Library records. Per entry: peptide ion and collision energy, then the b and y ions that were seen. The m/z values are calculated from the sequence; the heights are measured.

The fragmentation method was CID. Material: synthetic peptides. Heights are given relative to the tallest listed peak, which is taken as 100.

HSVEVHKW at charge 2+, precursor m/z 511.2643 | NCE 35
m/z 205.097, intensità 4 <y1+>
m/z 225.098, intensità 12 <b2+>
m/z 333.192, intensità 19 <y2+>
m/z 345.172, intensità 4 <b6++>
m/z 399.219, intensità 4 <y6++>
m/z 409.219, intensità 100 <b7++>
m/z 453.209, intensità 12 <b4+>
m/z 470.251, intensità 12 <y3+>
m/z 552.278, intensità 8 <b5+>
m/z 569.319, intensità 8 <y4+>
m/z 689.337, intensità 31 <b6+>
m/z 698.362, intensità 4 <y5+>
m/z 797.430, intensità 12 <y6+>
m/z 817.432, intensità 4 <b7+>
m/z 884.462, intensità 12 <y7+>

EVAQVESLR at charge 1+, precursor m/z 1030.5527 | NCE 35
m/z 375.235, intensità 22 <y3+>
m/z 428.214, intensità 51 <b4+>
m/z 527.282, intensità 5 <b5+>
m/z 603.346, intensità 33 <y5+>
m/z 656.325, intensità 100 <b6+>
m/z 743.357, intensità 1 <b7+>
m/z 856.441, intensità 8 <b8+>
m/z 901.510, intensità 22 <y8+>

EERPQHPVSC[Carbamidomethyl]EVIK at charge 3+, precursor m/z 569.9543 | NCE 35
m/z 244.658, intensità 5 <y4++>
m/z 256.627, intensità 2 <b4++>
m/z 259.092, intensità 3 <b2+>
m/z 260.197, intensità 10 <y2+>
m/z 320.656, intensità 4 <b5++>
m/z 359.265, intensità 10 <y3+>
m/z 368.189, intensità 5 <y6++>
m/z 389.186, intensità 52 <b6++>
m/z 415.194, intensità 23 <b3+>
m/z 417.723, intensità 8 <y7++>
m/z 437.712, intensità 10 <b7++>
m/z 466.250, intensità 100 <y8++>
m/z 487.246, intensità 24 <b8++>
m/z 488.308, intensità 16 <y4+>
m/z 512.246, intensità 97 <b4+>
m/z 530.762, intensità 23 <b9++>
m/z 534.779, intensità 24 <y9++>
m/z 598.808, intensità 7 <y10++>
m/z 610.777, intensità 6 <b10++>
m/z 640.305, intensità 93 <b5+>
m/z 647.335, intensità 37 <y11++>
m/z 648.339, intensità 10 <y5+>
m/z 675.299, intensità 78 <b11++>
m/z 725.385, intensità 94 <y12++>
m/z 735.371, intensità 49 <y6+>
m/z 777.364, intensità 86 <b6+>
m/z 781.375, intensità 36 <b13++>
m/z 789.906, intensità 32 <y13++>
m/z 834.439, intensità 13 <y7+>
m/z 874.417, intensità 1 <b7+>
m/z 931.492, intensità 89 <y8+>
m/z 973.485, intensità 5 <b8+>
m/z 1068.551, intensità 2 <y9+>
m/z 1220.548, intensità 1 <b10+>

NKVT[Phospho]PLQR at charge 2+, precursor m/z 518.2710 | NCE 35
m/z 175.119, intensità 9 <y1+>
m/z 243.145, intensità 34 <b2+>
m/z 303.178, intensità 10 <y2+>
m/z 310.644, intensità 2 <b5++>
m/z 342.214, intensità 38 <b3+>
m/z 397.202, intensità 2 <y6++>
m/z 416.262, intensità 5 <y3+>
m/z 431.215, intensità 2 <b7++>
m/z 461.250, intensità 46 <y7++>
m/z 513.314, intensità 100 <y4+>
m/z 694.328, intensità 34 <y5+>
m/z 733.364, intensità 3 <b6+>
m/z 793.397, intensità 73 <y6+>
m/z 861.423, intensità 4 <b7+>